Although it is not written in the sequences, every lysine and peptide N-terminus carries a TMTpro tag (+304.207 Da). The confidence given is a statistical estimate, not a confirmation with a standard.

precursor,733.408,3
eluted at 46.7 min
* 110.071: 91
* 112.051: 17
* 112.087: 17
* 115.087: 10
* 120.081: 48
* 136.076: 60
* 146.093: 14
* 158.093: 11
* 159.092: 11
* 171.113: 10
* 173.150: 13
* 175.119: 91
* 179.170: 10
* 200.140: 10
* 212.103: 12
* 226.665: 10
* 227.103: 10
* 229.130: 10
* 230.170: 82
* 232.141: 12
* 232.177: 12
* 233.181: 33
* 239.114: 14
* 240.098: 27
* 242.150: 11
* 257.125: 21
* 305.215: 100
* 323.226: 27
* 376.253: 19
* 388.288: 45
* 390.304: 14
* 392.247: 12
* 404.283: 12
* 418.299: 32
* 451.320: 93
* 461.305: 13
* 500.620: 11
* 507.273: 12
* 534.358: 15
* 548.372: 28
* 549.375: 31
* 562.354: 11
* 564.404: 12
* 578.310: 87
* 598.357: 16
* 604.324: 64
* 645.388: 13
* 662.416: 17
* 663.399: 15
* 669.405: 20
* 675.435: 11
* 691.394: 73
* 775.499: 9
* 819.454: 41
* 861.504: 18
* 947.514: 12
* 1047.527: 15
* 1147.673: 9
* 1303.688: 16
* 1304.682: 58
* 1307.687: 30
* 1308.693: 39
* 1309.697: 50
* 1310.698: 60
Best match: DSAIQQQVANLQM[Oxidation]K
Certainty: 99%
Modifications: oxidation on M13 | Formula: C81[13C]14H162N22[15N]4O30S | Calculated mass: 2197.2022 Da | Matched intensity: 27% | Backbone bonds with an ion: 7 of 13 | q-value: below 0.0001 | Protein: Cytoplasmic dynein 1 heavy chain 1 (DYNC1H1, Q14204) | Neutral mass: 2197.202 Da | Order not shown by the fragments: D1-S2, Q7-Q12
Fragment assignments: {"305.215": "intact tag", "451.320": "y1", "578.310": "b3", "691.394": "b4", "819.454": "b5", "662.416": "y3-CH4SO", "598.357": "y2", "534.358": "y2-CH4SO", "663.399": "a4", "947.514": "b6", "392.247": "a1", "507.273": "b2", "775.499": "y4-CH4SO"}

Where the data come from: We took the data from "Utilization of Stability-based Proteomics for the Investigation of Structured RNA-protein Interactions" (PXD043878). Sampled organism(s): Homo sapiens. The sample: strain: LNCaP; material: nuclear lysate. Digestion protease: trypsin. Instrument and fragmentation method: Orbitrap Exploris 480, HCD.